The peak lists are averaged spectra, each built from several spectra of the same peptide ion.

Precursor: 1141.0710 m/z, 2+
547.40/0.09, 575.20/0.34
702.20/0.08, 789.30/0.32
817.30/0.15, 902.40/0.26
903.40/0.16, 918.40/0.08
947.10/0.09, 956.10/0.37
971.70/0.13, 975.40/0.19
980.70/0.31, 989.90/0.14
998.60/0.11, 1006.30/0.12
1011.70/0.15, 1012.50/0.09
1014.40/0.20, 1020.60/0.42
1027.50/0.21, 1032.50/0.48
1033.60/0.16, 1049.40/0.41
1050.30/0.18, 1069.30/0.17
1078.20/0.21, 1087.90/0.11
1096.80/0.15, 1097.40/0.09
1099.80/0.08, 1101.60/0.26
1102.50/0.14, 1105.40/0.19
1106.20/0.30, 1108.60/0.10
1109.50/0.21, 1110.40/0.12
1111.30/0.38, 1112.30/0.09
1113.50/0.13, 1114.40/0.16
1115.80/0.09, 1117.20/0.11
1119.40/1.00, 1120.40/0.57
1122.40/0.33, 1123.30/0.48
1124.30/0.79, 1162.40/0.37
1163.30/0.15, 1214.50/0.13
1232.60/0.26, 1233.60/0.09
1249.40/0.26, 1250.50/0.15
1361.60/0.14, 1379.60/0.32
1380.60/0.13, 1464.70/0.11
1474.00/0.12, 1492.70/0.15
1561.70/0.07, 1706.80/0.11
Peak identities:
m/z 575.20: b6
m/z 702.20: y7
m/z 789.30: b8
m/z 817.30: y8
m/z 902.40: b9
m/z 903.40: b9 isotope
m/z 918.40: y9
m/z 975.40: y10
m/z 980.70: y20²⁺
m/z 1014.40: y11-H2O
m/z 1032.50: y11
m/z 1033.60: y11 isotope
m/z 1049.40: b10
m/z 1050.30: b10 isotope
m/z 1119.40: y12
m/z 1120.40: y12 isotope
m/z 1162.40: b11
m/z 1163.30: b11 isotope
m/z 1214.50: y13-H2O
m/z 1232.60: y13 or b12-NH3
m/z 1249.40: b12
m/z 1250.50: b12 isotope
m/z 1361.60: y14-H2O
m/z 1379.60: y14
m/z 1380.60: y14 isotope
m/z 1464.70: b15
m/z 1492.70: y15
m/z 1561.70: b16-H2O
m/z 1706.80: y17
Sequence: Q[Gln->pyro-Glu]PLGPVDVLFLSGGTDGQDGPTK - 0.99
PTMs: cyclisation to pyroglutamate on Q1; Elemental formula: C101H157N25O35; Calculated mass: 2280.1274 Da; Intensity explained: 51%; Bond coverage: 11 of 22; Protein: Glycerate kinase (Glyctk, Q0VGK3); Organism: Rattus norvegicus; Stretches of unproven order: Q1-L3, G4-V6, D7-V8, G17-K23

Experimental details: The origin of the sample is Rattus norvegicus. The technique used to fragment the peptides was CID. MS2 resolution: low (0.5 m/z tolerance).